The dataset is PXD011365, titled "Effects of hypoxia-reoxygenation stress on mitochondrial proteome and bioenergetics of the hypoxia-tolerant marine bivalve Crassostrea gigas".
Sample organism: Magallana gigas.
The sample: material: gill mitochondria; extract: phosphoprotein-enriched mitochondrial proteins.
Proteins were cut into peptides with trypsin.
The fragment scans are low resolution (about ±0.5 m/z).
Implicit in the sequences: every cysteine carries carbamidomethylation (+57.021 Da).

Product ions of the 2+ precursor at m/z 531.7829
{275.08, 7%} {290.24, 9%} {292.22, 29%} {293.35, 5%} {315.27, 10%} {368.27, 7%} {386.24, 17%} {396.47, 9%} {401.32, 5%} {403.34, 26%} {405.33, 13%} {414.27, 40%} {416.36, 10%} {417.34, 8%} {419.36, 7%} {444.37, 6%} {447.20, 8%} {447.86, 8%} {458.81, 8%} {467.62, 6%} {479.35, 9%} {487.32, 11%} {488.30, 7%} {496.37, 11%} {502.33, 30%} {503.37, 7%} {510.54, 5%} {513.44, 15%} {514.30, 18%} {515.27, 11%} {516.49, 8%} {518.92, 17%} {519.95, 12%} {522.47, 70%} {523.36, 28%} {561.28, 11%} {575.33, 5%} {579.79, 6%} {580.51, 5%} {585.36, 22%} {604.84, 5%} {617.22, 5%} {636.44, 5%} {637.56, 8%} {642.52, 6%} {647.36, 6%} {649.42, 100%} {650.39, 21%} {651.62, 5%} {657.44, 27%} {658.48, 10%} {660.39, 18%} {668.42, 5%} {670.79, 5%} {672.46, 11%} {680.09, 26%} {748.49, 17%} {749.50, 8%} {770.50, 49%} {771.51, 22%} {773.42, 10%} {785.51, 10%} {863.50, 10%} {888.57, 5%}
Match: AGADVFVIDR
Confidence: 0.99
Lower-ranked matches: none close
Modifications: none
Molecular formula: C47H75N13O15
Monoisotopic mass: 1061.5506 Da
Precursor mass error: +0.6 ppm
Bond coverage: 8 of 9
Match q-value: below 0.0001
Residues whose order the peaks leave open: G2-A3
Fragment assignments: 290.24 (y2), 403.34 (y3), 502.33 (y4), 649.42 (y5), 748.49 (y6), 863.50 (y7), 496.37 (y9++), 315.27 (b4), 414.27 (b5), 561.28 (b6), 660.39 (b7), 773.42 (b8), 888.57 (b9), 386.24 (y3-NH3 or a5), 522.47 (parent-H2O++), 503.37 (y4 isotope), 650.39 (y5 isotope), 749.50 (y6 isotope)